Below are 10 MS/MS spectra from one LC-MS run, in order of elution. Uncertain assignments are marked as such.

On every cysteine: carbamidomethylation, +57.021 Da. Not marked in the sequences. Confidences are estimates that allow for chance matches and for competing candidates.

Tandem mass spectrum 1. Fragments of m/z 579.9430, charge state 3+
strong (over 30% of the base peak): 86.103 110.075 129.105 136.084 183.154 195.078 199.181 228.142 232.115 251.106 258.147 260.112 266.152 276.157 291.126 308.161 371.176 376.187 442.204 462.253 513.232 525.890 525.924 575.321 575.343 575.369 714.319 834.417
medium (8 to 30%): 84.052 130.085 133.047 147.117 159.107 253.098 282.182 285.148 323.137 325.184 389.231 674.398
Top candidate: VQIIYDYESNHNN[Deamidated]K
Posterior probability: 0.45
Next best: VQIIYDYESNHN[Deamidated]NK (0.35)
The peaks do not settle the modification site.
Fragment assignments for the leading candidate:
110.075  imm(H)
129.105  y1-H2O
130.085  y1-NH3
147.117  y1
228.142  b2
376.187  y3
513.232  y4
714.319  y6

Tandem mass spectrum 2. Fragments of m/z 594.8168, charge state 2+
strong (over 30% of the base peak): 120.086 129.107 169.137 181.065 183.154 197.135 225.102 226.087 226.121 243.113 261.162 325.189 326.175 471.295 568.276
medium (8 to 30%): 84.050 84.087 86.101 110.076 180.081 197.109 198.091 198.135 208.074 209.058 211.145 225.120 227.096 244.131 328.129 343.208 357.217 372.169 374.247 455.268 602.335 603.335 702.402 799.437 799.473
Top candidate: QNFPVMPLNK picked at isotope +1
Posterior probability: 0.99
Calculated monoisotopic mass: 1186.6169 Da
Bond coverage: 5 of 9
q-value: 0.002
Fragment assignments:
86.101  imm(L/I)
120.086  imm(F)
129.107  y1-H2O
225.102  b2-H2O
226.087  b2-NH3
243.113  b2
244.131  y2-NH3
261.162  y2
325.189  internal PLN
357.217  y3-NH3
372.169  b3-H2O
374.247  y3
471.295  y4
602.335  y5
603.335  y5 isotope

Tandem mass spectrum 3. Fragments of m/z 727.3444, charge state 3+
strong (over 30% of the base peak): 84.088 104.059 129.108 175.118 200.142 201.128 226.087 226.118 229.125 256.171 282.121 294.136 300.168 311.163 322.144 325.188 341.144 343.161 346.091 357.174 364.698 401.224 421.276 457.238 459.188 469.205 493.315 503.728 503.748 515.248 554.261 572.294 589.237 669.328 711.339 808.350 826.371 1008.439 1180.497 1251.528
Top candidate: NDKVENIVFDYN[Deamidated]GRNPER
Posterior probability: 0.60
Next best: NDKVENIVFDYNGRN[Deamidated]PER (0.10)
The peaks do not settle the modification site.
Fragment assignments for the leading candidate:
175.118  y1
229.125  b4 2+
341.144  b3-NH3
343.161  internal VEN
357.174  internal ENI
364.698  y6 2+
401.224  y3
457.238  b4
503.748  y8 2+
515.248  y4
669.328  b11 2+
711.339  y6-NH3
826.371  y7-NH3
1251.528  y10-NH3

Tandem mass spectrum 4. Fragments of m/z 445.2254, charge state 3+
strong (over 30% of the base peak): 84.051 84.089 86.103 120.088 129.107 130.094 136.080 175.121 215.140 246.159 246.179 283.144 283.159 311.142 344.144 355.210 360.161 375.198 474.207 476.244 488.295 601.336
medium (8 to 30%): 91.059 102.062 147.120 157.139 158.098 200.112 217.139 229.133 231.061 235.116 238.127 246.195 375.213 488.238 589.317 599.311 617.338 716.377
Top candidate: KPFDLDELEAR picked at isotope +1
Posterior probability: 0.99
Calculated monoisotopic mass: 1331.6721 Da
Bond coverage: 7 of 10
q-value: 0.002
Fragment assignments:
158.098  y1-NH3
175.121  y1
229.133  y2-NH3
246.159  y2
344.144  internal DLD
355.210  b3-H2O
360.161  internal PFD
375.198  y3
488.238  b4
488.295  y4
599.311  y5-H2O
601.336  b5
617.338  y5
716.377  b6

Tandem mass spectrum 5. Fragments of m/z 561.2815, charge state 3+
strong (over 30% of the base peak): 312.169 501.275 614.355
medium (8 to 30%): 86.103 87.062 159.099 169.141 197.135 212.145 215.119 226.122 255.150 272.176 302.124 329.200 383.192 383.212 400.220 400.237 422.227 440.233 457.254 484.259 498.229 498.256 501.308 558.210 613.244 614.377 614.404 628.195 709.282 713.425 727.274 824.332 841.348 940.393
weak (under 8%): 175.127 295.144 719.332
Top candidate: GAPVWDDNNVITAGPR
Posterior probability: 0.90
Calculated monoisotopic mass: 1680.8220 Da
Bond coverage: 8 of 15
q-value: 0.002
Termini: one end was not made by the enzyme
Fragment assignments:
175.127  y1
197.135  internal PV
226.122  b3
255.150  y2-NH3
272.176  y2
312.169  y3-NH3
329.200  y3
383.212  y4-NH3
400.237  y4
484.259  y5-NH3
501.275  y5
614.355  y6
713.425  y7

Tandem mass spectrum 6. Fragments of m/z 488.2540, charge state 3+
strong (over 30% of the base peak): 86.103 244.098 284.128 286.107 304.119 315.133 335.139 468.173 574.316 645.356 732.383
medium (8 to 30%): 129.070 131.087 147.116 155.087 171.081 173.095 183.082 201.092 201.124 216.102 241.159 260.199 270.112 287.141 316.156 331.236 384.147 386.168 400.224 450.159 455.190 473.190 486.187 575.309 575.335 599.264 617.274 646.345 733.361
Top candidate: EATSDLISAGADAIK picked at isotope +1
Posterior probability: 0.99
Calculated monoisotopic mass: 1460.7359 Da
Bond coverage: 8 of 14
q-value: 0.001
Fragment assignments:
147.116  y1
173.095  a2
183.082  b2-H2O
201.092  b2
216.102  internal SAG
244.098  internal GAD
260.199  y2
284.128  b3-H2O
286.107  internal TSD-H2O
287.141  internal SAGA
304.119  internal TSD
315.133  internal AGAD
316.156  internal SDL
331.236  y3
486.187  b5-H2O
574.316  y6
599.264  b6-H2O
617.274  b6
645.356  y7
732.383  y8

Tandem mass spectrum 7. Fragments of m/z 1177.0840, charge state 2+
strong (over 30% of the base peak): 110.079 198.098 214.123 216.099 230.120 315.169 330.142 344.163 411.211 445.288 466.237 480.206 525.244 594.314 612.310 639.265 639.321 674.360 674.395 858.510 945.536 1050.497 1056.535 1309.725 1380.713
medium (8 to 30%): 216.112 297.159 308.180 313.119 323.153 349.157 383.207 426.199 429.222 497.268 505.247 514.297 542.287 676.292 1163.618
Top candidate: VNTNINAMN[Deamidated]AHVQSALTQNALK
Posterior probability: 0.55
Next best: VNTNIN[Deamidated]AMNAHVQSALTQNALK (0.20); VNTNINAMNAHVQSALTQNALK picked at isotope +1 (0.10)
Fragment assignments for the leading candidate:
214.123  b2
297.159  b3-H2O
315.169  b3
330.142  internal NTN
344.163  internal TQN
411.211  b4-H2O
429.222  b4
445.288  y4
514.297  a5
542.287  b5
639.321  b6-NH3
674.395  y6
858.510  y8
945.536  y9
1056.535  y10-NH3
1309.725  y12
1380.713  y13

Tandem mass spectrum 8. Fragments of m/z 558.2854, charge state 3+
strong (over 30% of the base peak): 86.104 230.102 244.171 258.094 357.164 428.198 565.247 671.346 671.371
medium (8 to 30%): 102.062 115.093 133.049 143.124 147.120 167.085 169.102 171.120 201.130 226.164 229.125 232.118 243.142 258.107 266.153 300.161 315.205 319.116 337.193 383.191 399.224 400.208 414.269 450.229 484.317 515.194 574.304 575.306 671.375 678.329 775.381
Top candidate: LGLEVESCIPCVAPK picked at isotope +1
Posterior probability: 0.90
Calculated monoisotopic mass: 1670.8372 Da
Bond coverage: 5 of 14
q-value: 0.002
Fragment assignments:
143.124  a2
244.171  y2
300.161  internal GLE
315.205  y3
357.164  internal PCV
399.224  internal GLEV
414.269  y4
428.198  internal PCVA
574.304  y5
575.306  y5 isotope
671.346  y6

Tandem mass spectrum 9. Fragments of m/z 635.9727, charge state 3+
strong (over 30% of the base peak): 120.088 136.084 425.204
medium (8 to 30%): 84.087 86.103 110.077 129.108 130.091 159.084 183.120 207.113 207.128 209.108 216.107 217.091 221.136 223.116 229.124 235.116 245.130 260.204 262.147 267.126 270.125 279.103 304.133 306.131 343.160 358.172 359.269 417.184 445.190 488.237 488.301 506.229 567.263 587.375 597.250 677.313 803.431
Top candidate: YAGSMSPSSYASEVEVLK picked at isotope +1
Posterior probability: 0.90
Calculated monoisotopic mass: 1903.8873 Da
Bond coverage: 7 of 17
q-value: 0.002
Fragment assignments:
130.091  y1-NH3
207.113  a2
217.091  b2-H2O
235.116  b2
260.204  y2
359.269  y3
488.301  y4
506.229  internal PSSYA
587.375  y5
597.250  b6
803.431  y7

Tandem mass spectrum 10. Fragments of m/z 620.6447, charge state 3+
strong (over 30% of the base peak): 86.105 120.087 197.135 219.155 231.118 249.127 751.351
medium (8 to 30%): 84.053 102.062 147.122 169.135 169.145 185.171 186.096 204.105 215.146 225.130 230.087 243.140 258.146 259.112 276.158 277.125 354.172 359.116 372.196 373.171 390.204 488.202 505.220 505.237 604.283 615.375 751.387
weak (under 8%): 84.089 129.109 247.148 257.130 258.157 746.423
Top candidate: EIELSCPVANMGAQLVK picked at isotope +1
Posterior probability: 0.30
Next best: EIELSCPVAN[Deamidated]MGAQLVK (0.10)
Fragment assignments for the leading candidate:
215.146  a2
225.130  b2-H2O
243.140  b2
354.172  b3-H2O
615.375  y6
746.423  y7

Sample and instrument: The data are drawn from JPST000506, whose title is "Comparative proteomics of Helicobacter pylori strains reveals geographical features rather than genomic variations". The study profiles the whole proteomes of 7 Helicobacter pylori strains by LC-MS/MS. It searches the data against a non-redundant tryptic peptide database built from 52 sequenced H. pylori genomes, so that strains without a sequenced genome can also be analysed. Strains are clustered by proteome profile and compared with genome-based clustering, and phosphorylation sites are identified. The sample: organism: Helicobacter pylori. Digest: trypsin.